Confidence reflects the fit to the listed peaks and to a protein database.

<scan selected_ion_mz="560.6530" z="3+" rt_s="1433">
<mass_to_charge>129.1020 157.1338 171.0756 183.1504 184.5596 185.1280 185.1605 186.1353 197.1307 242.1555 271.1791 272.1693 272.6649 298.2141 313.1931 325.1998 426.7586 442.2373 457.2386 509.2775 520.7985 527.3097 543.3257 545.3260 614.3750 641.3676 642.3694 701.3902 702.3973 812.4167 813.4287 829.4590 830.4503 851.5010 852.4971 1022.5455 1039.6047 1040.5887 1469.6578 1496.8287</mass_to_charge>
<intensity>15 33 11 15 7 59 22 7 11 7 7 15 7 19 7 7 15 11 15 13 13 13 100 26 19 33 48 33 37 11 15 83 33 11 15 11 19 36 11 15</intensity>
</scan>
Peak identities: y5 543.33, y5^2 272.17, y7 701.39, y8 829.46, y10 1039.60, b2 185.13, b3 298.21, b6 527.31, b7 641.37, b9 851.50, y2-17 271.18, y8-17 812.42, y10-17 1022.55, a2 157.13
Proposed peptides:
1) AILGATNPLQSAPGTIR: leaning
2) ALLGATNPLQSAPGTIR: doubtful

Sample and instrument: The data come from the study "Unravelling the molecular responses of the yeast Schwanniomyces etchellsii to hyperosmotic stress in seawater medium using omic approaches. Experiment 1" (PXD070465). Sample conditions: organism: Schwanniomyces etchellsii; strain: CECT 11406; material: yeast cells. Enzyme: trypsin. The instrument was TripleTOF 6600+.